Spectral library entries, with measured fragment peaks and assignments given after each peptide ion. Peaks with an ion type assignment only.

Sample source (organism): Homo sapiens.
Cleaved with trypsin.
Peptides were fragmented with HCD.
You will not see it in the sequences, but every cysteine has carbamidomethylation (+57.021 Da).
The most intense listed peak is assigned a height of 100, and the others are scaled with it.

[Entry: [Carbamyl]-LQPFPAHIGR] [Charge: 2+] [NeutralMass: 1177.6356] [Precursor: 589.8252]
84.045 : 36 (immonium Q-17)
86.097 : 100 (immonium L/I)
101.072 : 82 (immonium Q)
110.072 : 73 (immonium H)
112.088 : 7 (immonium R-17)
120.081 : 29 (immonium F)
129.103 : 72 (a1)
129.112 : 2 (immonium R)
143.118 : 3 (int IG-28)
157.097 : 33 (b1)
157.109 : 3 (y1-18)
158.092 : 2 (y1-17)
169.097 : 2 (int PA)
171.113 : 2 (int IG)
175.119 : 34 (y1)
217.133 : 36 (int PF-28)
226.118 : 3 (int QP)
232.141 : 11 (y2)
245.129 : 15 (int PF)
257.161 : 7 (a2)
268.131 : 3 (b2-17)
285.156 : 14 (b2)
306.156 : 4 (int PAH)
325.690 : 35 (y6(2+))
345.225 : 8 (y3)
399.224 : 7 (y7(2+))
419.239 : 3 (int PAHI)
482.283 : 9 (y4)
503.268 : 8 (y9-17(2+))
550.276 : 3 (int PFPAH)
553.320 : 11 (y5)
650.373 : 68 (y6)
663.359 : 7 (int PFPAHI)
894.494 : 83 (y8)
END
Est. probability: 0.99

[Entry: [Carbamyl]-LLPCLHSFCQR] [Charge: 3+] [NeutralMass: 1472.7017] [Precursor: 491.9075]
110.072 : 6 (immonium H)
120.081 : 38 (immonium F)
129.102 : 52 (a1)
157.097 : 51 (b1)
175.119 : 7 (y1)
270.181 : 4 (b2)
371.174 : 12 (int LPC)
402.182 : 27 (y9(3+))
417.687 : 7 (y6(2+))
474.227 : 5 (y7(2+))
554.242 : 15 (y8(2+))
602.772 : 100 (y9(2+))
610.274 : 5 (y4)
659.314 : 17 (y10(2+))
697.305 : 14 (y5)
834.365 : 22 (y6)
947.460 : 6 (y7)
END
Est. probability: 0.99